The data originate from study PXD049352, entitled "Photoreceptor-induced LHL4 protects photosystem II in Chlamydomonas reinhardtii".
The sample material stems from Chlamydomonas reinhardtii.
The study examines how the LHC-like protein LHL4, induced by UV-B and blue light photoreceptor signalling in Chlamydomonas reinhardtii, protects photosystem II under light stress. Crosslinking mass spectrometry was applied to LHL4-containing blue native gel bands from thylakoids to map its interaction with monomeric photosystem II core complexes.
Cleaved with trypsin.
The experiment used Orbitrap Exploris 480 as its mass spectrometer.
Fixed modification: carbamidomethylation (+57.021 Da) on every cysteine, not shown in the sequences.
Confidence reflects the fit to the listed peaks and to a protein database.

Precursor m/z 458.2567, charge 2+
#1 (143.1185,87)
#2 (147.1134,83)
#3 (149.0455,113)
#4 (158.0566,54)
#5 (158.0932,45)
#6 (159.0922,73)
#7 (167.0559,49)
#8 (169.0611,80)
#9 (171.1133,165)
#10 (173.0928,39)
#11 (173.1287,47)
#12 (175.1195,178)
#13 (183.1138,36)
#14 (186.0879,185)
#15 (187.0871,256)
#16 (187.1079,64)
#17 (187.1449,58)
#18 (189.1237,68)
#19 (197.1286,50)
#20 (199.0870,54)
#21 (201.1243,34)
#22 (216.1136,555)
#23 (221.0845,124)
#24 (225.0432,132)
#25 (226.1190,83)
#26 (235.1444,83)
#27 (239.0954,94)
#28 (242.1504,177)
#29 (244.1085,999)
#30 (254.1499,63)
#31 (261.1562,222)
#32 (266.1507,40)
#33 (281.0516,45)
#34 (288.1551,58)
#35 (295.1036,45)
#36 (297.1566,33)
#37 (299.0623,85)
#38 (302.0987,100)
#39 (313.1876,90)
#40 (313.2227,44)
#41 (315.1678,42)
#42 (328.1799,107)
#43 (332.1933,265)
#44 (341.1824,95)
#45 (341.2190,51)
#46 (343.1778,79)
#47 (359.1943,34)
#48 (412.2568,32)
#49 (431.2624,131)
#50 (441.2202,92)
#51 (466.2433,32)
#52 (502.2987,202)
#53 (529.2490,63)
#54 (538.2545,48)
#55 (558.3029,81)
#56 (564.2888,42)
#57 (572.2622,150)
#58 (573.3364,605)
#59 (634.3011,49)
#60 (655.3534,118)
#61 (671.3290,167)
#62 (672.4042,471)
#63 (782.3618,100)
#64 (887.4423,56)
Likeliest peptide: GWVAAVANK (confidence 99%)
Mods: none
Elemental formula: C42H66N12O11
Monoisotopic mass: 914.4974 Da
Intensity explained: 58%
Source protein: CCB2 (CHLRE_12g537850v5, A5H8H9)
Position in protein: 297-305
Taxon: Chlamydomonas reinhardtii
Measured neutral mass: 914.499 Da
Peak annotations: 147.11 is y1, 261.16 is y2, 332.19 is y3, 431.26 is y4, 502.30 is y5, 573.34 is y6, 672.40 is y7, 244.11 is b2, 343.18 is b3, 655.35 is b7, 315.17 is y3-NH3, 216.11 is a2, 143.12 is int. VA-CO, 158.09 is int. AN-CO, 171.11 is int. VA, 186.09 is int. AN, 242.15 is int. VAA, 313.19 is int. AAVA, 341.22 is int. VAAV, 159.09 is imm. W